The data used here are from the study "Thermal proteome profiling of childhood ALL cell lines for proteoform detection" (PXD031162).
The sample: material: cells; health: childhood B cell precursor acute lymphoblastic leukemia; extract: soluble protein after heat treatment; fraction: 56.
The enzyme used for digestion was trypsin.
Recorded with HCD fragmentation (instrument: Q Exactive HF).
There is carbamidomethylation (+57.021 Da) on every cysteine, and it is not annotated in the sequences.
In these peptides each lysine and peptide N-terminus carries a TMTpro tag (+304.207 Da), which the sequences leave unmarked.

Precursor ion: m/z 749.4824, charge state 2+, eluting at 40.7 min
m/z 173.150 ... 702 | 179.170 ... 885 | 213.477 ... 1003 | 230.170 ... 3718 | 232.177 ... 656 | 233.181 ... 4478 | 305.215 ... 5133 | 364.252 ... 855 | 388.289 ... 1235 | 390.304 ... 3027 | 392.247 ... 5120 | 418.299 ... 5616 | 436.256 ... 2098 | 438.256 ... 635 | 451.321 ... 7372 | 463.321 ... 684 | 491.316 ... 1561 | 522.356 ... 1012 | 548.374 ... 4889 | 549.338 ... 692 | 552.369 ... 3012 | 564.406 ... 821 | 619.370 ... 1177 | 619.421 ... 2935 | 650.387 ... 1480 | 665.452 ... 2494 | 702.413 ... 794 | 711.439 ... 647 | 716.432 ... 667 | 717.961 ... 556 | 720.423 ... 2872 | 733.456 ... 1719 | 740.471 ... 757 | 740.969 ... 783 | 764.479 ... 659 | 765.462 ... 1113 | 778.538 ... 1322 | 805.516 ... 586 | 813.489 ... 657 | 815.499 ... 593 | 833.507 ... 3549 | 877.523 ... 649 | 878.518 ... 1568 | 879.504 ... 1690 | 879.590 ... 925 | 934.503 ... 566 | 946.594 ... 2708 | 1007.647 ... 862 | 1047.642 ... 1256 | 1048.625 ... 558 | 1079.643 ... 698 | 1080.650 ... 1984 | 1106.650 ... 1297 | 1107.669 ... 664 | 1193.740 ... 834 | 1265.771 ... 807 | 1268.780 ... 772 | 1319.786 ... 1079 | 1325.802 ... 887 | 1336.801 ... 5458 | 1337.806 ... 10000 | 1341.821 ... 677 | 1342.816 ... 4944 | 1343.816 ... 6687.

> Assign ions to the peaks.
451.321 [y1], 305.215 [whole tag], 392.247 [b1], 833.507 [b5], 552.369 [y2], 720.423 [b4], 946.594 [b6], 665.452 [y3], 491.316 [b2], 778.538 [y4], 1047.642 [b7], 619.370 [b3], 879.590 [y5], 1007.647 [y6], 364.252 [a1], 702.413 [b4-H2O], 740.969 [prec-NH3²⁺], 740.471 [prec-H2O²⁺], 463.321 [a2], 815.499 [b5-H2O], 805.516 [a5]

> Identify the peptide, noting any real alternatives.
SVQTLLTK
Probability: 0.99
Other candidates: none